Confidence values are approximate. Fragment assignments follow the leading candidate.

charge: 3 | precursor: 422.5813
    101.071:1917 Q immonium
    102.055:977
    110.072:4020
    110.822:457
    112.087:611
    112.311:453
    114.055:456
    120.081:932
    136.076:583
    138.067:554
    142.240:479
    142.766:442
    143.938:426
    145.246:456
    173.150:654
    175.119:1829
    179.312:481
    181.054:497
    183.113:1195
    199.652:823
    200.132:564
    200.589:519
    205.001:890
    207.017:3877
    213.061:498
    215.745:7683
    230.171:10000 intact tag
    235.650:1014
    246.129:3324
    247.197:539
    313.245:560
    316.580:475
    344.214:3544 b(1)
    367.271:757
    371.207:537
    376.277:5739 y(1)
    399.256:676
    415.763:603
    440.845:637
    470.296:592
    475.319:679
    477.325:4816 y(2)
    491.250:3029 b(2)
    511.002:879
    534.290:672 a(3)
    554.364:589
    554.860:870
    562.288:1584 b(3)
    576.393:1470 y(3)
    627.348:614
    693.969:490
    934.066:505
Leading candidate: [TMT6plex]-NM[Oxidation]AQVTK[TMT6plex] (confidence 0.99)
Modified residues: a TMT 6/10/11-plex tag on the N-terminus, oxidation on M2 and a TMT 6/10/11-plex tag on K7
Calculated monoisotopic mass: 1264.7215 Da
Share of listed intensity explained: 42%
Bonds covered: 6 of 6
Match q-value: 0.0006
Observed mass: 1264.722 Da
Residues whose order the peaks leave open: none

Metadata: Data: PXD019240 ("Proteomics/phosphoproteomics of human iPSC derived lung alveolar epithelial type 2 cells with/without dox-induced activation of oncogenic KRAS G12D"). The sample was sourced from Homo sapiens. The sample: strain: iPSC line with NKX2-1 GFP and SFTPC tdTomato reporters; material: iPSC-derived alveolar epithelial type 2 cells; genotype: doxycycline-inducible KRAS G12D in AAVS1; extract: whole proteome; tmt mix: doxycycline vs vehicle. Cleaved with trypsin. MS instrument: Q Exactive HF-X. The software merged each recognised isotope cluster into one peak at charge 1.